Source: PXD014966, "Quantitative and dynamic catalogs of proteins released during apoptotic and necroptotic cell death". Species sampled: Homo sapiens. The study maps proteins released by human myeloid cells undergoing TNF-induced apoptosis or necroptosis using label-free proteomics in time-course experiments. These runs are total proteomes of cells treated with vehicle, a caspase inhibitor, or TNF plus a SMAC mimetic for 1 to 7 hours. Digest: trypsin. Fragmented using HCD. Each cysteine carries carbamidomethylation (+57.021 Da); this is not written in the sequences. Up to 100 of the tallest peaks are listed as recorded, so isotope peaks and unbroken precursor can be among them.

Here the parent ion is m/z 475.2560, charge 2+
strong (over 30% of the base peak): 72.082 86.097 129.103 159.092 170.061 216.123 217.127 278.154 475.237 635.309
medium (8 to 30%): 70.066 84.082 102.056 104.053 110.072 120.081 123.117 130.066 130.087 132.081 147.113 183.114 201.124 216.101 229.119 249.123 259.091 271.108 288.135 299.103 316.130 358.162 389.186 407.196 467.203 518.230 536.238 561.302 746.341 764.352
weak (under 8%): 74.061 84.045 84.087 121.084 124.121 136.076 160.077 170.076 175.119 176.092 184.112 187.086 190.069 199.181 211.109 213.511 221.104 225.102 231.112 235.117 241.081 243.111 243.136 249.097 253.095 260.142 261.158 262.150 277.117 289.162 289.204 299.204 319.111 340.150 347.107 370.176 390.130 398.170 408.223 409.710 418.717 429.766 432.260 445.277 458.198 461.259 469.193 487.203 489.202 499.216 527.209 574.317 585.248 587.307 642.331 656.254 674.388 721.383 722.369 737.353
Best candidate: EVFEANLK
Certainty: fairly confident
Alternatives: nothing close
PTMs: none; Chemical formula: C43H68N10O14; Theoretical neutral mass: 948.4916 Da; Precursor error: +6.1 ppm; Source protein: DENN domain-containing protein 3 (DENND3, A2RUS2); Observed mass: 948.497 Da; Residues whose order the peaks leave open: E1-V2, A5-L7
Identified fragments: y1 +K 147.113; y4 +ANL 445.277; y5 +E 574.317; y6 +F 721.383; b2 +EV 229.119; y1-H2O 129.103; y1-NH3 130.087; b2-H2O 211.109; a1 102.056; a2 201.124; Imm-V 72.082; Imm-E-H2O 84.045; Imm-K-NH3 84.082; Imm-L/I 86.097; Imm-F 120.081; Imm-F 13C 121.084